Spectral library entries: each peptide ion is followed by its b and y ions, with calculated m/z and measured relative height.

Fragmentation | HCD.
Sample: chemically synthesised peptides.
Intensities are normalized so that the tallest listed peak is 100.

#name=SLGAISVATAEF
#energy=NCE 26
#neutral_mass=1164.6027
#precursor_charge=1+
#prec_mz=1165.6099
201.123 : 3 = b2
258.145 : 17 = b3
295.129 : 11 = y2
329.182 : 100 = b4
366.166 : 6 = y3
442.266 : 100 = b5
467.214 : 17 = y4
529.298 : 54 = b6
538.251 : 29 = y5
628.366 : 69 = b7
637.319 : 31 = y6
699.404 : 74 = b8
724.351 : 43 = y7
800.451 : 57 = b9
837.435 : 9 = y8
871.488 : 43 = b10
965.494 : 9 = y10
1000.531 : 54 = b11

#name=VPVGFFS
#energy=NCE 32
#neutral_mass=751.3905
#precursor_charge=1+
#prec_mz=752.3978
197.128 : 100 = b2
253.118 : 30 = y2
296.197 : 27 = b3
353.218 : 54 = b4
457.208 : 6 = y4
500.287 : 42 = b5
647.355 : 22 = b6
653.329 : 69 = y6

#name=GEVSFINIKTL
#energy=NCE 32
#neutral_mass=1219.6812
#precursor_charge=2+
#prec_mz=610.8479
132.102 : 23 = y1
187.071 : 100 = b2
286.140 : 28 = b3
361.245 : 57 = y3
373.172 : 17 = b4
474.329 : 14 = y4
588.372 : 41 = y5
701.456 : 30 = y6
747.367 : 6 = b7
848.524 : 19 = y7
860.451 : 6 = b8
935.556 : 63 = y8
1034.625 : 18 = y9
1089.594 : 6 = b10

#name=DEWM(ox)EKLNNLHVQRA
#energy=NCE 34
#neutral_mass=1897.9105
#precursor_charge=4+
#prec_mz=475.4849
237.145 : 2 = y4(2+)
245.077 : 32 = b2
246.156 : 7 = y2
305.675 : 40 = y5(2+)
362.217 : 11 = y6(2+)
374.215 : 42 = y3
398.235 : 7 = y10(3+)
419.238 : 11 = y7(2+)
431.156 : 2 = b3
441.249 : 6 = y11(3+)
473.283 : 83 = y4
476.260 : 100 = y8(2+)
490.261 : 60 = y12(3+)
532.802 : 41 = y9(2+)
552.288 : 56 = y13(3+)
596.849 : 25 = y10(2+)
610.342 : 74 = y5
661.370 : 25 = y11(2+)
723.426 : 9 = y6
734.888 : 13 = y12(2+)
837.469 : 7 = y7
951.512 : 6 = y8
1064.596 : 5 = y9

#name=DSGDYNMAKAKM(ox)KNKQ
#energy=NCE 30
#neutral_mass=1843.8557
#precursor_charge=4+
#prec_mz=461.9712
147.076 : 36 = y1
203.066 : 45 = b2
260.088 : 10 = b3
275.171 : 8 = y2
332.676 : 4 = y5(2+)
375.115 : 4 = b4
389.214 : 4 = y3
396.723 : 4 = y6(2+)
398.555 : 5 = y10(3+)
432.242 : 11 = y7(2+)
436.569 : 16 = y11(3+)
490.923 : 48 = y12(3+)
496.289 : 20 = y8(2+)
517.309 : 5 = y4
529.266 : 30 = y13(3+)
531.808 : 48 = y9(2+)
548.273 : 100 = y14(3+)
577.284 : 12 = y15(3+)
597.328 : 52 = y10(2+)
654.350 : 92 = y11(2+)
664.345 : 9 = y5
735.881 : 35 = y12(2+)
793.395 : 7 = y13(2+)
863.477 : 5 = y7

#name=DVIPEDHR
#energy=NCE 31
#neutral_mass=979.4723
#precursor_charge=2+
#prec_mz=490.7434
175.119 : 7 = y1
215.103 : 37 = b2
312.178 : 49 = y2
327.154 : 39 = y5(2+)
328.187 : 2 = b3
383.696 : 3 = y6(2+)
427.205 : 7 = y3
556.247 : 7 = y4
653.300 : 100 = y5
766.384 : 10 = y6

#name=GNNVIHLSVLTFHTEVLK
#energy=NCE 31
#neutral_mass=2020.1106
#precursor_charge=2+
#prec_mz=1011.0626
147.113 : 19 = y1
172.072 : 20 = b2
260.197 : 19 = y2
286.115 : 69 = b3
359.265 : 13 = y3
385.183 : 100 = b4
488.308 : 16 = y4
498.267 : 18 = b5
589.356 : 13 = y5
635.326 : 70 = b6
716.888 : 18 = b13(2+)
726.414 : 25 = y6
748.410 : 57 = b7
762.433 : 34 = y13(2+)
767.412 : 15 = b14(2+)
831.934 : 57 = b15(2+)
835.442 : 16 = b8
873.483 : 22 = y7
881.468 : 55 = b16(2+)
934.510 : 17 = b9
974.531 : 20 = y8
1087.615 : 34 = y9
1186.683 : 11 = y10
1273.715 : 67 = y11
1386.799 : 51 = y12
1523.858 : 69 = y13
1636.942 : 18 = y14

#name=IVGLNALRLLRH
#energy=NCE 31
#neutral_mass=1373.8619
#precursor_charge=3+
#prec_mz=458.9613
156.077 : 7 = y1
213.160 : 7 = b2
496.809 : 3 = y8(2+)
497.308 : 2 = b5
553.351 : 2 = y9(2+)
581.862 : 100 = y10(2+)
631.396 : 34 = y11(2+)

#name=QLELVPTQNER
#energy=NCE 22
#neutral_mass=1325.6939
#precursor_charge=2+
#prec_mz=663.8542
242.150 : 7 = b2
371.193 : 7 = b3
372.685 : 3 = y6(2+)
484.277 : 10 = b4
583.345 : 22 = b5
744.363 : 100 = y6
843.432 : 14 = y7
956.516 : 9 = y8
1085.559 : 13 = y9

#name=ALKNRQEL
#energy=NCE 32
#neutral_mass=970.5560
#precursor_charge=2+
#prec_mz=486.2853
132.102 : 6 = y1
185.128 : 16 = b2
356.217 : 5 = b6(2+)
394.225 : 56 = y6(2+)
420.738 : 13 = b7(2+)
450.767 : 32 = y7(2+)
545.304 : 14 = y4
583.367 : 3 = b5
659.347 : 84 = y5
711.426 : 5 = b6
787.442 : 100 = y6
840.469 : 7 = b7
900.526 : 4 = y7

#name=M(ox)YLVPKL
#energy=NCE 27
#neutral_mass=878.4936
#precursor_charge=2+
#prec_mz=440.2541
132.102 : 44 = y1
260.197 : 18 = y2
311.106 : 36 = b2
357.250 : 100 = y3
424.190 : 39 = b3
456.318 : 23 = y4
523.258 : 7 = b4
569.402 : 19 = y5
732.465 : 12 = y6
748.406 : 7 = b6

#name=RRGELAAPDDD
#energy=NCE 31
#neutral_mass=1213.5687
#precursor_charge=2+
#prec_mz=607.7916
249.072 : 2 = y2
313.210 : 3 = b2
342.201 : 4 = b6(2+)
377.720 : 13 = b7(2+)
426.246 : 3 = b8(2+)
461.151 : 38 = y4
483.759 : 86 = b9(2+)
499.274 : 3 = b4
532.189 : 8 = y5
541.273 : 100 = b10(2+)
612.358 : 2 = b5
683.395 : 4 = b6
716.310 : 1 = y7
754.432 : 9 = b7